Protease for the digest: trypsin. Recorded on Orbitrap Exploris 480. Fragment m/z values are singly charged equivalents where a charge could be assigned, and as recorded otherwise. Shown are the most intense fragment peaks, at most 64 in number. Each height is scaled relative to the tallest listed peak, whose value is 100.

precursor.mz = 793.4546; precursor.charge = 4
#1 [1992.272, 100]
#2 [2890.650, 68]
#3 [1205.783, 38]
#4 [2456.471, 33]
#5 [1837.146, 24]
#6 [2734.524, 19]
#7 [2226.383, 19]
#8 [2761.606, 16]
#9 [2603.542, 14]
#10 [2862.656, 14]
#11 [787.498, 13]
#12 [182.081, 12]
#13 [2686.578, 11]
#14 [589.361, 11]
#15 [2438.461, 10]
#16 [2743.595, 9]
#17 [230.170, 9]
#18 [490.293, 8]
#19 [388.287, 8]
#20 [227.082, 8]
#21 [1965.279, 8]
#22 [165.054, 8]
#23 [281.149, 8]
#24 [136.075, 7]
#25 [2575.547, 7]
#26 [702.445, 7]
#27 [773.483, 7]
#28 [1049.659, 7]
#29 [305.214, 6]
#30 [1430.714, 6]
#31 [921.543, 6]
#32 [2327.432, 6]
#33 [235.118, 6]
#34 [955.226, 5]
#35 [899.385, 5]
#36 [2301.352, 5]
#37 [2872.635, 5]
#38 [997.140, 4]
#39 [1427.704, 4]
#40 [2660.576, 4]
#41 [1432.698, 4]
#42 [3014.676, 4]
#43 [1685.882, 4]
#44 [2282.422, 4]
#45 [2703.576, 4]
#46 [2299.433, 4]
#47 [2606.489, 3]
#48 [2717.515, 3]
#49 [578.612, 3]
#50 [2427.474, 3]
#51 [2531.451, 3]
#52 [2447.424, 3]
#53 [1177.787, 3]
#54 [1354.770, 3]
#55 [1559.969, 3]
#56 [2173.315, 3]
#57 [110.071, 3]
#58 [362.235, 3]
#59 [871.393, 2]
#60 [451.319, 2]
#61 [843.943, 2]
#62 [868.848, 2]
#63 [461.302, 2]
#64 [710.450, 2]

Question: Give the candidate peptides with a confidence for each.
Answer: [TMTpro]-GQVLAK[TMTpro]PGSIK[TMTpro]PHTEFTGEVY
P(correct): 0.99
Other candidates: nothing close

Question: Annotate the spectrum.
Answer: [(182.081, "y1"), (281.149, "y2"), (362.235, "b1"), (490.293, "b2"), (589.361, "b3"), (702.445, "b4"), (773.483, "b5"), (1205.783, "b6"), (1559.969, "b10"), (1992.272, "b11"), (2226.383, "b13"), (2327.432, "b14"), (2456.471, "b15"), (2603.542, "b16"), (2761.606, "b18"), (2890.650, "b19"), (2438.461, "b15-18"), (2686.578, "b17-18"), (2743.595, "b18-18"), (2872.635, "b19-18"), (1177.787, "a6"), (2299.433, "a14"), (2575.547, "a16"), (2862.656, "a19"), (235.118, "internal PH"), (787.498, "internal PGSIK[TMTpro]"), (110.071, "immonium H"), (136.075, "immonium Y"), (305.214, "tag ion")]

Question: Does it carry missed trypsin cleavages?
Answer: No site was missed.